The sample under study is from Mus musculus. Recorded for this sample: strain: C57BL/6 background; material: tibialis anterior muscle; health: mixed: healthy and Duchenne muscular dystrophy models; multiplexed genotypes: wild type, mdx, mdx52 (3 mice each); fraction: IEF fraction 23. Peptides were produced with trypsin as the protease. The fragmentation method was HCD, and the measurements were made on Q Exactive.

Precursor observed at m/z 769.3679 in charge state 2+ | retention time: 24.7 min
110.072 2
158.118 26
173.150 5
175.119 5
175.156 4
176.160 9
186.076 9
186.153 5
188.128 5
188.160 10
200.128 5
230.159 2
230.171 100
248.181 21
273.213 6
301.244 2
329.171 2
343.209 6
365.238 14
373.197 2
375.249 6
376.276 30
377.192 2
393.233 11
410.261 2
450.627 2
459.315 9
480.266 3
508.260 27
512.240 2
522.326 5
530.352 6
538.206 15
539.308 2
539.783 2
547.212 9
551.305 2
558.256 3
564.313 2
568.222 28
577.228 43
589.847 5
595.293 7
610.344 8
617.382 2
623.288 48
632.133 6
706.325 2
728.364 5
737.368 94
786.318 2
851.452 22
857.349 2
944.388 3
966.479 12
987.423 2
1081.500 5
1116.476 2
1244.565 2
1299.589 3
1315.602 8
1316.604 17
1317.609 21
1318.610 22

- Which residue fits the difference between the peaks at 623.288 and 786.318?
  Here the gap is 163.030, a match for methionine (M) with dioxidation with its residue mass of 163.030.

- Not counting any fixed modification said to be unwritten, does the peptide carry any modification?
  Yes. Reportable: a TMT 6/10/11-plex tag on the N-terminus, dioxidation on M4, oxidation on M8 and a TMT 6/10/11-plex tag on K9.

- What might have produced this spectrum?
  (+229.16)-YDDM(+31.99)ASAM(+15.99)K(+229.16)
Match probability: 90%
Other candidates: none

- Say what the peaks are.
  230.171 whole tag
737.368 parent-CH4SO 2+
623.288 b3
376.276 y1
508.260 b2
851.452 y6-CH4SO
365.238 a1
966.479 y7-CH4SO
393.233 b1
459.315 y2-CH4SO
595.293 a3
530.352 y3-CH4SO
1081.500 y8-CH4SO
480.266 a2
944.388 b6
786.318 b4
617.382 y4-CH4SO
857.349 b5

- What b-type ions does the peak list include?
  b1, b2, b3, b4, b5 and b6.

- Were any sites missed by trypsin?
  None were missed.